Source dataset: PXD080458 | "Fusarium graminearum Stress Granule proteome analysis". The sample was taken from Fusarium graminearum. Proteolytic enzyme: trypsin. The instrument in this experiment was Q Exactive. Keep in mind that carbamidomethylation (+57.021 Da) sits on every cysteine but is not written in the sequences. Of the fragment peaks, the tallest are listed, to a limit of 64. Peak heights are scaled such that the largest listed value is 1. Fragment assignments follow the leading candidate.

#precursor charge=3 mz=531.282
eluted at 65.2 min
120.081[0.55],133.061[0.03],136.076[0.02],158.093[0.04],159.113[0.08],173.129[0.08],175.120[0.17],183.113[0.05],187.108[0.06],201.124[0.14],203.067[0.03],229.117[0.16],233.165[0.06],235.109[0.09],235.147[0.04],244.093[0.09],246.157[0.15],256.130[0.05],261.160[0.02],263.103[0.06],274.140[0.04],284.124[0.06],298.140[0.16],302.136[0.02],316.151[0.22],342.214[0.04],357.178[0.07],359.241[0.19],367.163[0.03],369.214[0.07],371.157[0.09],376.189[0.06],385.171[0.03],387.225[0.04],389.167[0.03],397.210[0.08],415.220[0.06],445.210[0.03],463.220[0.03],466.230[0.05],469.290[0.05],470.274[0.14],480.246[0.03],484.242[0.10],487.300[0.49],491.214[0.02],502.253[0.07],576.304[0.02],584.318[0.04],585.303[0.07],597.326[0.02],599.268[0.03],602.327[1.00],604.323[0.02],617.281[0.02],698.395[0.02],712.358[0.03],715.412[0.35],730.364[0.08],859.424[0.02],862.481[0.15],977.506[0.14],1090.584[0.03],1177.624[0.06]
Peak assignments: 175.120 (y(1) +R) | 246.157 (y(2) +A) | 359.241 (y(3) +L) | 487.300 (y(4) +Q) | 602.327 (y(5) +D) | 715.412 (y(6) +L) | 862.481 (y(7) +F) | 977.506 (y(8) +D) | 1090.584 (y(9) +L) | 1177.624 (y(10) +S) | 229.117 (b(2) +ID) | 316.151 (b(3) +S) | 415.220 (b(4) +V) | 502.253 (b(5) +S) | 730.364 (b(7) +LD) | 158.093 (y(1)-NH3) | 342.214 (y(3)-NH3) | 469.290 (y(4)-H2O) | 470.274 (y(4)-NH3) | 584.318 (y(5)-H2O) | 585.303 (y(5)-NH3) | 298.140 (b(3)-H2O) | 397.210 (b(4)-H2O) | 484.242 (b(5)-H2O) | 597.326 (b(6)-H2O) | 712.358 (b(7)-H2O) | 859.424 (b(8)-H2O) | 201.124 (a(2)) | 387.225 (a(4)) | 159.113 (internal SV-CO) | 187.108 (internal SV) | 203.067 (internal DS) | 233.165 (internal FL-CO) | 235.109 (internal DF-CO) | 244.093 (internal DQ) | 256.130 (internal SVS-H2O) | 261.160 (internal FL) | 263.103 (internal DF) | 274.140 (internal SVS) | 284.124 (internal DSV-H2O) | 302.136 (internal DSV) | 357.178 (internal LDQ) | 376.189 (internal LDF) | 389.167 (internal DSVS) | 463.220 (internal SLDF) | 491.214 (internal DFLD) | 120.081 (Imm-F)
Leading candidate: IDSVSLDFLDQLAR
ID confidence: 99%
Bond coverage: 12 of 13 | Precursor neutral mass: 1590.824 Da